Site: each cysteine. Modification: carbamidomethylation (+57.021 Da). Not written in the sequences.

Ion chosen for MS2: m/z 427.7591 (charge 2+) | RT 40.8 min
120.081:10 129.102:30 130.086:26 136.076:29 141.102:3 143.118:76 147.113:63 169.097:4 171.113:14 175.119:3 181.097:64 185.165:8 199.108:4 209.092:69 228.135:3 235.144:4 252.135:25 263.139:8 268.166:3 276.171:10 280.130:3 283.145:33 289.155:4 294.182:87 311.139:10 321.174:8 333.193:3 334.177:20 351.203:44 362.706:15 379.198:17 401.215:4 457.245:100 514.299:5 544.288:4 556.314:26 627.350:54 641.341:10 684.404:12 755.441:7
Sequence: VAGILPER, 90%
Elemental formula: C38H67N11O11; Share of listed intensity explained: 13%; Bond coverage: 6 of 7; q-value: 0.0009
Marked peaks: 143.118 -> a2, 171.113 -> b2, 175.119 -> y1, 228.135 -> b3, 401.215 -> y3, 514.299 -> y4, 684.404 -> y6, 755.441 -> y7

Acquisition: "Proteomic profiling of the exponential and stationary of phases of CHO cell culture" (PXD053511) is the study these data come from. The sample comes from Cricetulus griseus. Sample details: strain: CHO-K1GS (non-antibody producing); material: cell pellet; medium: CD FortiCHO with 4 mM L-glutamine; treatment: cycloheximide before harvest; dose: 100 µg/ml for 5 min; time: 96 h (exponential phase). The protease used was trypsin. The spectra come from Orbitrap Eclipse, and fragmentation was by HCD.